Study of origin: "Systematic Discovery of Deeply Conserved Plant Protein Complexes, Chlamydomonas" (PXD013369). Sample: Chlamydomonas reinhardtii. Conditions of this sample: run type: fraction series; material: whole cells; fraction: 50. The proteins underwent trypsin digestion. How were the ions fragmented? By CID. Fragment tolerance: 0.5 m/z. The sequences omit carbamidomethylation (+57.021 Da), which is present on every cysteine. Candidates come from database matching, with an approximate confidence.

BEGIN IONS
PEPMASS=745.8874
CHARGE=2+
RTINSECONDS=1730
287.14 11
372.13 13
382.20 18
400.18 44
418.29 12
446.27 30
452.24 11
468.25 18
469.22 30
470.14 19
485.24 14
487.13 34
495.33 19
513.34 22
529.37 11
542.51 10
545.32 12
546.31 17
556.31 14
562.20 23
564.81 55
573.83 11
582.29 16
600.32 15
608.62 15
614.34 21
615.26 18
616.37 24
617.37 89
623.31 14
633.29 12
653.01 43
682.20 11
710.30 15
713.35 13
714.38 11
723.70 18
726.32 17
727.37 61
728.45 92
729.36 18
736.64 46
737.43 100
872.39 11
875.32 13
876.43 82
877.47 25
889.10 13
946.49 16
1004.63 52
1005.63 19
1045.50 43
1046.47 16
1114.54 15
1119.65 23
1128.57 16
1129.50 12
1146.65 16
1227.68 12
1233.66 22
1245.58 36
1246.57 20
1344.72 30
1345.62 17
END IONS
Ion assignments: 446.27 = y4 | 545.32 = y5 | 616.37 = y6 | 876.43 = y8 | 1004.63 = y9 | 1119.65 = y10 | 1233.66 = y11 | 617.37 = y11(2+) | 653.01 = y12(2+) | 372.13 = b3 | 487.13 = b4 | 615.26 = b5 | 875.32 = b7 | 946.49 = b8 | 1045.50 = b9 | 1146.65 = b10 | 1245.58 = b11 | 623.31 = b11(2+) | 1344.72 = b12 | 469.22 = b4-H2O | 726.32 = b6-H2O | 1128.57 = b10-H2O | 1227.68 = b11-H2O | 736.64 = prec-H2O(2+) | 877.47 = y8 isotope | 1005.63 = y9 isotope | 1046.47 = b9 isotope | 1246.57 = b11 isotope | 1345.62 = b12 isotope
Best match: WANDKEMAVTVVK - near certain
Modifications: none
Backbone bonds with an ion: 11 of 12
Protein match: Eukaryotic translation initiation factor 5A (CHLRE_02g097400v5, A8I297)
Location: 135-147
Measured neutral mass: 1489.760 Da
Peptide ends: one end was not made by the enzyme